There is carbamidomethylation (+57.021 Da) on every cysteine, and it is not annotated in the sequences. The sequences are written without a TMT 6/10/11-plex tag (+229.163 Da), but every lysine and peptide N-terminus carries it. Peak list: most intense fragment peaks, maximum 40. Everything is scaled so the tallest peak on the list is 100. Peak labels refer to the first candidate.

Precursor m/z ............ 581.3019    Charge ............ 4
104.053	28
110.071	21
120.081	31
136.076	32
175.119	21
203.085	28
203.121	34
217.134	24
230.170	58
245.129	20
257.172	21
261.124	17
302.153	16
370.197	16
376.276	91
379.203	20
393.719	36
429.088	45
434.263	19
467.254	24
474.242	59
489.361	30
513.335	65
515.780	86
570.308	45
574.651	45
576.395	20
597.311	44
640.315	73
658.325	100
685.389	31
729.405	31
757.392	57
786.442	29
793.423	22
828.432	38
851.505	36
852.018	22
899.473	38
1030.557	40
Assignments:
104.053,immonium M
110.071,immonium H
120.081,immonium F
136.076,immonium Y
203.085,internal AM
217.134,internal PF-CO
230.170,tag ion
245.129,internal PF
257.172,y2++
261.124,internal YP
302.153,internal AMV
376.276,y1
393.719,y5++
467.254,y6++
474.242,b2
513.335,y2
515.780,y7++
597.311,y8++
640.315,b4-H2O
658.325,b4
685.389,y4
757.392,b5
786.442,y5
828.432,b6
899.473,b7
1030.557,y7
Sequence: DEPSVAAMVYPFTGDHK
Confidence: 0.99
Molecular formula: C99[13C]8H162N22[15N]2O31S
Monoisotopic mass: 2321.1768 Da
Matched intensity: 73%
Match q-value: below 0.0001
Protein match: ATP-citrate synthase (Acly, P16638)
Location: 521-537
Species: Rattus norvegicus

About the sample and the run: Organism of origin: Rattus norvegicus. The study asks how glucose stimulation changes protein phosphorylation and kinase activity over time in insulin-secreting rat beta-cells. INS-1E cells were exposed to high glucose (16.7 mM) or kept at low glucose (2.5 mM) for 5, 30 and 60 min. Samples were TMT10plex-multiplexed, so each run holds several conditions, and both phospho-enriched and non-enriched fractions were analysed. Sample conditions: strain: INS-1E; material: cell lysate; medium: Krebs-Ringer bicarbonate HEPES buffer; multiplexed conditions: high glucose 16.7 mM and low glucose 2.5 mM at 5, 30 and 60 min. enzyme=trypsin. Spectrometer: LTQ Orbitrap Elite.